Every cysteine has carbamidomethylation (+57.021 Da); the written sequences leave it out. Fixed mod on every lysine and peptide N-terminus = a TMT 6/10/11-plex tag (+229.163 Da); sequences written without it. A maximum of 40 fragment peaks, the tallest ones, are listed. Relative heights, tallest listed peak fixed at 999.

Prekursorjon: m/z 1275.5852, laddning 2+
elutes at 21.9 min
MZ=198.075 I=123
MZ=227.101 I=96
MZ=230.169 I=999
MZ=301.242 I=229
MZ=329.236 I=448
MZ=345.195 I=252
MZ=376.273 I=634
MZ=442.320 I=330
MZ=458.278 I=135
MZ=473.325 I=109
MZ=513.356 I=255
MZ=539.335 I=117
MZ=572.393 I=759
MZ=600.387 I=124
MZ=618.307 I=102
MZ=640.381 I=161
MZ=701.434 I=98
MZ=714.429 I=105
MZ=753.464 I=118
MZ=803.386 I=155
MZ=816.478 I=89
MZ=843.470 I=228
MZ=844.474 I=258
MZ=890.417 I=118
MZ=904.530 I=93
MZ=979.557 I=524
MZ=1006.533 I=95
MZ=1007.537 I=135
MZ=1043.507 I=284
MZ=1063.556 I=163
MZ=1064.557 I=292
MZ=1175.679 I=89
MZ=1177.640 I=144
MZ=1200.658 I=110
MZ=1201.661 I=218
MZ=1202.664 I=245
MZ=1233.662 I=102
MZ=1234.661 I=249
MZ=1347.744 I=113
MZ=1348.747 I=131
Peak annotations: y8 1043.507 | b1 345.195 | b2 458.278 | b3 618.307 | b5 803.386 | b6 890.417 | whole tag 230.169
Rank 1: DLCGQSATQAMDQYTFELSR
Chance of being right: 90%
Not ruled out: none close
Modified residues: only the fixed ones; Precursor error: -6.7 ppm; Bonds covered: 6 of 19; Order not shown by the fragments: G4-Q5, A7-D12, Q13-R20

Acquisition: The enzyme used for digestion was trypsin. The data were collected using HCD fragmentation.